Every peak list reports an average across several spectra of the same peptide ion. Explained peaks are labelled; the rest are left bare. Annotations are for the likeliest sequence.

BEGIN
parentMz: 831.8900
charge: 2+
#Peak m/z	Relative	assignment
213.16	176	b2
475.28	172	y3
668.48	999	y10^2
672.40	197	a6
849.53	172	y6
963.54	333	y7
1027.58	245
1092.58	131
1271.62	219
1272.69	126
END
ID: LVDPM[Oxidation]QNLM[Oxidation]NWNR
Confidence: highly likely
Modified residues: oxidation on M5 and oxidation on M9
Chemical formula: C70H111N21O22S2
Cleavages seen: 5 of 12
Stretches of unproven order: L1-V2, P4-Q6, L8-N10, W11-R13

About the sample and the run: Sample organism: Zea mays. The technique used to fragment the peptides was HCD. Fragment tolerance: 0.5 m/z.